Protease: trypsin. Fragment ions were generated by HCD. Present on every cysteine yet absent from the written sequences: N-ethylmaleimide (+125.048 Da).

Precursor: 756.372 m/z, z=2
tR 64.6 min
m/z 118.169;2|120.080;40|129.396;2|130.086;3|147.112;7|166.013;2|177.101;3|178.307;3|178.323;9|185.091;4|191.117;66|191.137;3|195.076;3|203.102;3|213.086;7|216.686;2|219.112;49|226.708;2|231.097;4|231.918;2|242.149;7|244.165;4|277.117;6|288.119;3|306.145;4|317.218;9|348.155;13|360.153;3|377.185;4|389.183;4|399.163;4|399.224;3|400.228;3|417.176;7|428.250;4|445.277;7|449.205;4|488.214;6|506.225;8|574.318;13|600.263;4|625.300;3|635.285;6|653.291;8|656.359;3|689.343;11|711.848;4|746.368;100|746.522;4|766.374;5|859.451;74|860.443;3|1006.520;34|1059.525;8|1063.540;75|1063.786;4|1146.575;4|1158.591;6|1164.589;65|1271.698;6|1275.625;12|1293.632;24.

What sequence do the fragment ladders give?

The precursor at m/z 756.372, charge 2+, has a neutral mass of 1510.729 Da.

For the y series, read from the C-terminus and start from water plus a proton (19.018):
y1 147.112: +128.094 = K
y3 317.218: +170.106 = maybe A + V, or G + L/I; order not shown
y4 445.277: +128.059 = Q
y5 574.318: +129.041 = E
y6 689.343: +115.025 = D
y7 746.368: +57.025 = G
y8 859.451: +113.083 = L/I
y9 1006.520: +147.069 = F
y10 1063.540: +57.020 = G
y11 1164.589: +101.049 = T
y12 1293.632: +129.043 = E
The last y ion falls 218.10 short of MH+, which corresponds to maybe A + F; order not shown

b series from the N-terminal end, starting value H+ (1.007):
b2 219.112: +218.105 = maybe A + F; order not shown
b3 348.155: +129.043 = E
b4 449.205: +101.050 = T
b5 506.225: +57.020 = G
b6 653.291: +147.066 = F
b7 766.374: +113.083 = L/I

Result: <gap 218.105>ETGFLGDEQ<gap 170.106>K, incomplete where a mass is shown. Leu and Ile weigh the same, so both are written L.

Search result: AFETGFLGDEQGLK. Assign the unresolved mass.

Gap 218.105 -> AF (218.106)
Gap 170.106 -> GL (170.106)
Peptide mass: 1510.730 Da (calculated).

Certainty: 99%
Annotated peaks: Imm-F = 120.080, y1-NH3 = 130.086, y1 = 147.112, a2 = 191.117, internal ET-CO = 203.102, internal ET-H2O = 213.086, b2 = 219.112, internal ET = 231.097, internal FE = 277.117, internal ETG = 288.119, internal TGF = 306.145, y3 = 317.218, b3 = 348.155, y4-NH3 = 428.250, y4 = 445.277, b4 = 449.205, b5-H2O = 488.214, b5 = 506.225, y5 = 574.318, a6 = 625.300, b6-H2O = 635.285, b6 = 653.291, y6 = 689.343, y13-H2O 2+ = 711.848, y7 = 746.368, b7 = 766.374, y8 = 859.451, y9 = 1006.520, y10 = 1063.540, y11-H2O = 1146.575, y11 = 1164.589, y12-H2O = 1275.625, y12 = 1293.632